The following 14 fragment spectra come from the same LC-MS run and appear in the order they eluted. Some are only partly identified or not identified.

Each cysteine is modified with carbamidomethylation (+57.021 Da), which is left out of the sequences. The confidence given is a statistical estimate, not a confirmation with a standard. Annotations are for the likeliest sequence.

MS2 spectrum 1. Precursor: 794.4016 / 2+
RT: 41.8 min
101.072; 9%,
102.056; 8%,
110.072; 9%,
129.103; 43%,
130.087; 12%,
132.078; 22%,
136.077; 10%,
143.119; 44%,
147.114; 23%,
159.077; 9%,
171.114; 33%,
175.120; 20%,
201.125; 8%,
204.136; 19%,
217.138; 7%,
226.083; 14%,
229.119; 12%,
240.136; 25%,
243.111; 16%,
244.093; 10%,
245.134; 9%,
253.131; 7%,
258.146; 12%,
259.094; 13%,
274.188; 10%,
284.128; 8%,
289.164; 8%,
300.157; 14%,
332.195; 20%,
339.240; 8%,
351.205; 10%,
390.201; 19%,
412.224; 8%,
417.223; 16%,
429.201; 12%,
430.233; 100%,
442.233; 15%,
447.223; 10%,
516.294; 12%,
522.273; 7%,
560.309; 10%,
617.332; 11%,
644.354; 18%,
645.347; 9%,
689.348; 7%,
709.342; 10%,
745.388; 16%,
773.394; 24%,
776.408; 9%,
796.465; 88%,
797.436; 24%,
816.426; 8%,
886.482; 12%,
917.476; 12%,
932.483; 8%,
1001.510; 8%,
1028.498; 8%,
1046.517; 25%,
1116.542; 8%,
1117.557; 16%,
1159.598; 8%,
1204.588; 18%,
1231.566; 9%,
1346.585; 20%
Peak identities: none made
Best candidate: unknown

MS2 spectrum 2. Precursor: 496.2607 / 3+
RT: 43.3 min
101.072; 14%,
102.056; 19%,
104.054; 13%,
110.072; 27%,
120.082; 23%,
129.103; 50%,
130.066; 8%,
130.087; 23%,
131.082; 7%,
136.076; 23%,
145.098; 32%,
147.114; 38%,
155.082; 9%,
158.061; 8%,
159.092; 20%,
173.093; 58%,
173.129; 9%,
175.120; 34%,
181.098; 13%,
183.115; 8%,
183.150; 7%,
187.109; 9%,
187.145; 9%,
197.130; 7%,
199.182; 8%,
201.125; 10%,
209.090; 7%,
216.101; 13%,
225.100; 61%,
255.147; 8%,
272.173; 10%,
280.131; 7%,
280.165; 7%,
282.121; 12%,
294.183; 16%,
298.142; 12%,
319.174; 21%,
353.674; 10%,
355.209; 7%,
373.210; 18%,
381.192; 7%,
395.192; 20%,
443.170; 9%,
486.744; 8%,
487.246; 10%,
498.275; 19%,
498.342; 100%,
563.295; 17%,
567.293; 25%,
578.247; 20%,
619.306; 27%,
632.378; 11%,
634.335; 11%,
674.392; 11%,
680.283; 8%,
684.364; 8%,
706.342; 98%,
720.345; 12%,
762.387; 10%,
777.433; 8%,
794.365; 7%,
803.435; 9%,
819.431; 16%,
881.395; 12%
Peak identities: none made
Best candidate: not identified

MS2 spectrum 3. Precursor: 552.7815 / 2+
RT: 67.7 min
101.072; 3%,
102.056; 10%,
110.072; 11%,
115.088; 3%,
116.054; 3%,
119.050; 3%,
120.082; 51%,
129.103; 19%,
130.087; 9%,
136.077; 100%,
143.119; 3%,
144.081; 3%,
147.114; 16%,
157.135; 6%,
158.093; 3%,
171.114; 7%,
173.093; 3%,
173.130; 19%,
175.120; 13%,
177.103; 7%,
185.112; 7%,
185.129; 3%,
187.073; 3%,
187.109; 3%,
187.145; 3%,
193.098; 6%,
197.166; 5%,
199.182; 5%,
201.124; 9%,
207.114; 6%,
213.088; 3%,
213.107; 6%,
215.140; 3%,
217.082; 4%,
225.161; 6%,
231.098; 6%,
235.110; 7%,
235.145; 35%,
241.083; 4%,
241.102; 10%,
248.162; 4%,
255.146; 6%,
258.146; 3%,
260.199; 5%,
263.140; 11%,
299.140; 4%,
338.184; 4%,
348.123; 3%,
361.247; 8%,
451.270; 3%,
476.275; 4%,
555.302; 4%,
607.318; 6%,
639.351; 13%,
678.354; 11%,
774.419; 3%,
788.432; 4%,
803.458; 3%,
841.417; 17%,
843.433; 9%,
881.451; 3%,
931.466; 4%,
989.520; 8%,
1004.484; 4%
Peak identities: none made
Best candidate: not identified

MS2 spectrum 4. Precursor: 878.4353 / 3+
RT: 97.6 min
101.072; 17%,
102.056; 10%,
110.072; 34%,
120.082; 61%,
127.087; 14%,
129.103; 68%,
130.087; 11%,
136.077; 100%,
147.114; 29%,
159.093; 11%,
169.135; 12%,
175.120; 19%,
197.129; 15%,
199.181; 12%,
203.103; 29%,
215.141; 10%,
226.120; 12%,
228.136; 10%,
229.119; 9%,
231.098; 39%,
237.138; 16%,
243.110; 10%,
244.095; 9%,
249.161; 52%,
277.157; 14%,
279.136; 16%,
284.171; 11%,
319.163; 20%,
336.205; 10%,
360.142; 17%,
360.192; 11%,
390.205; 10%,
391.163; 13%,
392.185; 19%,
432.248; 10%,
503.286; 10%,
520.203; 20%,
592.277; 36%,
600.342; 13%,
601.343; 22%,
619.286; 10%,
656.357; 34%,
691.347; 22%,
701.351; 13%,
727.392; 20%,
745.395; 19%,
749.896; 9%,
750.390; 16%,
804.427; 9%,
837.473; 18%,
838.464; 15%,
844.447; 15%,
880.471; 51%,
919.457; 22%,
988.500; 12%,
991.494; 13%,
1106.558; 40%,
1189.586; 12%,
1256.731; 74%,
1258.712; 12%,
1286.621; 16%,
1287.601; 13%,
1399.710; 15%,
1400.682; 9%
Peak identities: none made
Best candidate: unassigned

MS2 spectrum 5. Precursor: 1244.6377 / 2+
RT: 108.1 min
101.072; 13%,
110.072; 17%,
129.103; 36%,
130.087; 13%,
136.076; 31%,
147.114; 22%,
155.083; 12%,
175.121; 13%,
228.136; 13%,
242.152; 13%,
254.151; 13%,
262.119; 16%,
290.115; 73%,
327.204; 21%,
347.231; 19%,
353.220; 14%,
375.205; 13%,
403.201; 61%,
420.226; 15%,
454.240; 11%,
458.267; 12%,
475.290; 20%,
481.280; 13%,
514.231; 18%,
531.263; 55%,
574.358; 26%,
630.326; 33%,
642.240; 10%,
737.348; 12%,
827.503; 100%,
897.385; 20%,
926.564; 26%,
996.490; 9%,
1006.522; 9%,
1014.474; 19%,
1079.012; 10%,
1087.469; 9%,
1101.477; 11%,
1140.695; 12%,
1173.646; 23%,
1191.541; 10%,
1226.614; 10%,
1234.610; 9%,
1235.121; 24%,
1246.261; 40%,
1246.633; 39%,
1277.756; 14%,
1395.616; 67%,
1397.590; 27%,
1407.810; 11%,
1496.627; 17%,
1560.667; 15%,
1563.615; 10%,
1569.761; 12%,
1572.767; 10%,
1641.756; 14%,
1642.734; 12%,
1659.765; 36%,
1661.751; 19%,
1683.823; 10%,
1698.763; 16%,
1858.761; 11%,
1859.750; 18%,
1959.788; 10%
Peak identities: none made
Best candidate: no reliable match
Several fragments fit a peptide of similar m/z: ENTEGEYSGIEHTIVPGVVQSIK [z=2] - y1 (147.114); y3 (347.231); y4 (475.290); y5 (574.358); y8 (827.503); y9 (926.564); y11 (1140.695); y12 (1277.756)

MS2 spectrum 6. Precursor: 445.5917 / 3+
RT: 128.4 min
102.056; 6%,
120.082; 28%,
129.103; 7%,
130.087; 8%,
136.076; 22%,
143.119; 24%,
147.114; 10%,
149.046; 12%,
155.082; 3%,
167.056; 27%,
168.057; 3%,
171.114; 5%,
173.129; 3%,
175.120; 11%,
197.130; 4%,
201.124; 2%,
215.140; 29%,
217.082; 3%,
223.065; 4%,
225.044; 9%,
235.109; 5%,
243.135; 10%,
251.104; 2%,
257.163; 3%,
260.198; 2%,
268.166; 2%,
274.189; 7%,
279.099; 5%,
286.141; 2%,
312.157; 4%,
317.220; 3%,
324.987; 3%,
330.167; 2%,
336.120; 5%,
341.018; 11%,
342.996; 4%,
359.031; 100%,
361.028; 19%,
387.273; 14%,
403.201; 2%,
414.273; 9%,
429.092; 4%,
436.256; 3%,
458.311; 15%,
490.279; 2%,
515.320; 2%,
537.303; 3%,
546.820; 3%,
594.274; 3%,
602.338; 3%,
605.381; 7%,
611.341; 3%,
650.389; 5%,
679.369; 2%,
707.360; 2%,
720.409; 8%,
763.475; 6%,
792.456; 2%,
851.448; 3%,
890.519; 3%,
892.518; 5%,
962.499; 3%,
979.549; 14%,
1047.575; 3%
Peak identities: none made
Best candidate: no peptide assigned

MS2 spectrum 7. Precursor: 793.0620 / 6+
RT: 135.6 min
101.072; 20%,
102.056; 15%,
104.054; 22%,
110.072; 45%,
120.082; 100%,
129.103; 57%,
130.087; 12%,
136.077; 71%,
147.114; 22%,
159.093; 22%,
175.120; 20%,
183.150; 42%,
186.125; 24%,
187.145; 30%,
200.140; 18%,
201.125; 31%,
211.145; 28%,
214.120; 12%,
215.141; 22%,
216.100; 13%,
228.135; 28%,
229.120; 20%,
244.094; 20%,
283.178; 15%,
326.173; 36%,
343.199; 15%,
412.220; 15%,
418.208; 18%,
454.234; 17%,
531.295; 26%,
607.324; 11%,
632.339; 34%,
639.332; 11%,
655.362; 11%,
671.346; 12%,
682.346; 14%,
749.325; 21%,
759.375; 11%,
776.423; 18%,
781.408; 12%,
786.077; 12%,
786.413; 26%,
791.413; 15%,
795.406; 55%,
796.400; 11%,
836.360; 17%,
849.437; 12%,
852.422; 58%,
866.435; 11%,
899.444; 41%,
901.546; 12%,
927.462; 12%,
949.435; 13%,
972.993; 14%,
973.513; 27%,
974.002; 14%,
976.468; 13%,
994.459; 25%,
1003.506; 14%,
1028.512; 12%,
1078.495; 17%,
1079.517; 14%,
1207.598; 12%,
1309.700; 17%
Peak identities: none made
Best candidate: no peptide assigned

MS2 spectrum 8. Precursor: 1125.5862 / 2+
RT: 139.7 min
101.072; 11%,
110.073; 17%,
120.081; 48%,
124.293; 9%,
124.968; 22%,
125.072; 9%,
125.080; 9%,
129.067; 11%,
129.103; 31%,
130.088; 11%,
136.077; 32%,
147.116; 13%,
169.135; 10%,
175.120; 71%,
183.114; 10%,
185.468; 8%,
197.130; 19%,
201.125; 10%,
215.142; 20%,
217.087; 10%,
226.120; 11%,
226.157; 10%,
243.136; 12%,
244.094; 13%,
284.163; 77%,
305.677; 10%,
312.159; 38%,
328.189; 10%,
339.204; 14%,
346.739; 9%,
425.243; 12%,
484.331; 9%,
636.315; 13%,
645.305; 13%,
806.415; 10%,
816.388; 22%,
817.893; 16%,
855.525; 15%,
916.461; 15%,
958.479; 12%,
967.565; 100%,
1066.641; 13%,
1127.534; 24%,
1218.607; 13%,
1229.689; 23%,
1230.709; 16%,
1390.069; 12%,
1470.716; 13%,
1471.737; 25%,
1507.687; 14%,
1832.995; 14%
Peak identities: none made
Best candidate: no reliable match

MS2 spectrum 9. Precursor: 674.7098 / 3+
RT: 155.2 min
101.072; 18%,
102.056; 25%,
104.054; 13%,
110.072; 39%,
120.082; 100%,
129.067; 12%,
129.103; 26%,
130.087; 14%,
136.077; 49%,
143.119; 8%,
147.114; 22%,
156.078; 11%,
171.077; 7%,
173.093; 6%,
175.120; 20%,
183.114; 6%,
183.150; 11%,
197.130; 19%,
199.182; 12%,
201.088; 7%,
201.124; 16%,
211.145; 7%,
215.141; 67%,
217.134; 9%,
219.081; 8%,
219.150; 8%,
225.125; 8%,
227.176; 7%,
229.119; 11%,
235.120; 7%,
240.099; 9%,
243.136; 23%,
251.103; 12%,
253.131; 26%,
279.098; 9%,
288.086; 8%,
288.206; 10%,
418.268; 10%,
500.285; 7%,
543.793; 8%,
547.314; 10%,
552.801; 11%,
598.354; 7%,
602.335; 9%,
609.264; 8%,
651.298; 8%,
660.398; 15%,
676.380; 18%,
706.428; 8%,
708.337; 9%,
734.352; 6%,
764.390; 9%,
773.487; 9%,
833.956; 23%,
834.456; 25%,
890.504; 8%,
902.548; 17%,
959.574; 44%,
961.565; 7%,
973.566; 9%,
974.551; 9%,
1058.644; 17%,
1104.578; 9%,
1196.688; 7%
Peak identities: none made
Best candidate: no reliable match

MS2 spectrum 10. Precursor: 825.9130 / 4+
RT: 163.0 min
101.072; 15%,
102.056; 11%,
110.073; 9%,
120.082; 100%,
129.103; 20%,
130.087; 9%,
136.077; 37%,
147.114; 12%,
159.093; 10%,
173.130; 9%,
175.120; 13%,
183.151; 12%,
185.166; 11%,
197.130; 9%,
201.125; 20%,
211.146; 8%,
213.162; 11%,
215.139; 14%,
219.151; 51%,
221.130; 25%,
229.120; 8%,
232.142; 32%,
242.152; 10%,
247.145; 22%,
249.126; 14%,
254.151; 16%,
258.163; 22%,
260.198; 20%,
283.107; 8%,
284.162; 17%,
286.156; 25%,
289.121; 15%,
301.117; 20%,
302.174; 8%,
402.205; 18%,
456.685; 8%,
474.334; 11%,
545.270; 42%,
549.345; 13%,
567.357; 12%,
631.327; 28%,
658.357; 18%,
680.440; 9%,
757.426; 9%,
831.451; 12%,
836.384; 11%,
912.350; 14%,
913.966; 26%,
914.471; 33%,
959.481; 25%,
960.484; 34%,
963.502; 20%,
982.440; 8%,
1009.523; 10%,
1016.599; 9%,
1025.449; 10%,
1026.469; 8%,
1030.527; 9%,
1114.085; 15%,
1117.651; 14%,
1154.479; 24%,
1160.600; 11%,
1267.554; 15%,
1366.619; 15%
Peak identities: none made
Best candidate: none found

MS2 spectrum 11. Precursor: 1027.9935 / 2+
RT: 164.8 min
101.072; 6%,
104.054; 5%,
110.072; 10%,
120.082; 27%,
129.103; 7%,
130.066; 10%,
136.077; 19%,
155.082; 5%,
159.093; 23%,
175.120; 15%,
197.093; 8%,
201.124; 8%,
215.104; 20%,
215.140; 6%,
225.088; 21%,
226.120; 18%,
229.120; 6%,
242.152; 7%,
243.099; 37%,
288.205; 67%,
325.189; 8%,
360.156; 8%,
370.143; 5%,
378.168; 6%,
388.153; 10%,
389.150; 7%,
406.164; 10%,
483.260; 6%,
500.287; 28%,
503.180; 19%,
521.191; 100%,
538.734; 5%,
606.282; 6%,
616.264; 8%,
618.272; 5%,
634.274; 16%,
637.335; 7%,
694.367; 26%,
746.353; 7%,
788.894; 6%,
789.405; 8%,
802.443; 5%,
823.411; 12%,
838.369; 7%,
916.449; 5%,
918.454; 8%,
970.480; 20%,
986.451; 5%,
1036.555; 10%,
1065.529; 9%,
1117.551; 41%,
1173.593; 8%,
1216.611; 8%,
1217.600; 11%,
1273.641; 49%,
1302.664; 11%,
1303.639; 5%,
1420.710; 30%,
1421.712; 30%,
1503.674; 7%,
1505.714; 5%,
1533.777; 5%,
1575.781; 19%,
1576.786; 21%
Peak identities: none made
Best candidate: no confident match

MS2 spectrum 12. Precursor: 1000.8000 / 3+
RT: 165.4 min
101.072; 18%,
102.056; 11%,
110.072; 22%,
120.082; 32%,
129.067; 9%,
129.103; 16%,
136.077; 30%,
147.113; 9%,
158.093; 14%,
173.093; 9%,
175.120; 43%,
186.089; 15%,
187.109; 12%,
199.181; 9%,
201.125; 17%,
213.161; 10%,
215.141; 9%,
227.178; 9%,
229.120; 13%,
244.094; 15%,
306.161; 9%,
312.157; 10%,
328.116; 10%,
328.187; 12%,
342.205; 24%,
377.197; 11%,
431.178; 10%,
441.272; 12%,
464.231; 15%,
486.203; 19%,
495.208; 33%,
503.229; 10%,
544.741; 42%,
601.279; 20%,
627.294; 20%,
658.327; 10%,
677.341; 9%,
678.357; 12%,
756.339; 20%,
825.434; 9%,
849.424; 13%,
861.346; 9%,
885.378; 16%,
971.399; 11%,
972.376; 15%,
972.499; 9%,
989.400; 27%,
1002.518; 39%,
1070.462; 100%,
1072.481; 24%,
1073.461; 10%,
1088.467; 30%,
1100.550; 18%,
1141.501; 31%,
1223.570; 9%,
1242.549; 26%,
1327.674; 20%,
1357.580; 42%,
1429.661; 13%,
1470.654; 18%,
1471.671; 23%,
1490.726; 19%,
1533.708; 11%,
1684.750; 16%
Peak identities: none made
Best candidate: unassigned
Several fragments fit a peptide of similar m/z: QCTIDDQQVLLDVLDTAGQEEYSAMR [z=3] - y1 (175.120); y2 (306.161); y3 (377.197); y4 (464.231); b4 (503.229); y5 (627.294); y6 (756.339); b7 (861.346); y7 (885.378); b8 (989.400); y9 (1070.462); b9 (1088.467); y10 (1141.501); y11 (1242.549); b12 (1429.661); y13 (1470.654); y15 (1684.750)

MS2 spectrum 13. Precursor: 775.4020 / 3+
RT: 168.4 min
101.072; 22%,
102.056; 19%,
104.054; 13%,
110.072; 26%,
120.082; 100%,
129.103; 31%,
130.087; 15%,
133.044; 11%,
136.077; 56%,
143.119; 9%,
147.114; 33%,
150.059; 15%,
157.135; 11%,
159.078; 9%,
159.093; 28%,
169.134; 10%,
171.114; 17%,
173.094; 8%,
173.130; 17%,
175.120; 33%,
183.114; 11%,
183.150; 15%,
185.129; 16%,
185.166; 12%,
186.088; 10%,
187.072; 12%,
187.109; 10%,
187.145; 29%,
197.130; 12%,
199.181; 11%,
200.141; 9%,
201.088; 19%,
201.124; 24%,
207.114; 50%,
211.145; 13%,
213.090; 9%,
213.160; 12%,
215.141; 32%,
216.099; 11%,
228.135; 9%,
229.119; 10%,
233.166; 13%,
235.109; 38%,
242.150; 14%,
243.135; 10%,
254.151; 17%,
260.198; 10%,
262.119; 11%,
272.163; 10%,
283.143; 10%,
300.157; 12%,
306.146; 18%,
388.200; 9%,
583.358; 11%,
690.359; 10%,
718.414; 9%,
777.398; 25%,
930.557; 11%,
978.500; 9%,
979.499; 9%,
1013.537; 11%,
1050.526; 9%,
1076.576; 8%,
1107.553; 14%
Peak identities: none made
Best candidate: unidentified

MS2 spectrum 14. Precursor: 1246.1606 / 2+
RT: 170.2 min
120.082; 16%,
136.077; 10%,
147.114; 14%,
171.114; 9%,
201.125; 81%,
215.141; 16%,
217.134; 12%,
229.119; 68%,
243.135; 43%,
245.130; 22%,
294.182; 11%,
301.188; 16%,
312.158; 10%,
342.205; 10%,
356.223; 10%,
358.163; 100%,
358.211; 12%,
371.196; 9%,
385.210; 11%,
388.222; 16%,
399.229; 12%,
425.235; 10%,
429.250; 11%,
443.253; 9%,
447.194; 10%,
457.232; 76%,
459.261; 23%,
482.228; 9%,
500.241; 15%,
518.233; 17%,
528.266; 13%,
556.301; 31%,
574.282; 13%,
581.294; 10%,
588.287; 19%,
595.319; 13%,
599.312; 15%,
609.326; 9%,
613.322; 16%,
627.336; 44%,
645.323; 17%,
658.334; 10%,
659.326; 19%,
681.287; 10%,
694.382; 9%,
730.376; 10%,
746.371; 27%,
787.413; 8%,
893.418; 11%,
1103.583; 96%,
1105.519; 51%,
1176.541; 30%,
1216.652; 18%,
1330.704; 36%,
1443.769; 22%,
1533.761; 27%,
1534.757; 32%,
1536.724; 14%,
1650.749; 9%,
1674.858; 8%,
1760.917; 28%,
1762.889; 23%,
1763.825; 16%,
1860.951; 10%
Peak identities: none made
Best candidate: unidentified

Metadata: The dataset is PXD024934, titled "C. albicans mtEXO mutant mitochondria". Material from Candida albicans was analysed. The study examines how loss of the main mitochondrial RNA-degrading complex (mtEXO) changes the mitochondrial proteome of Candida albicans. Proteins from mitochondria isolated from mutant and control strains were compared by LC-MS/MS. Sample details: material: isolated mitochondria; extract: FASP trypsin digest. Peptides were generated by digestion with trypsin. Peptides were fragmented with HCD and the spectra were recorded on LTQ Orbitrap Elite.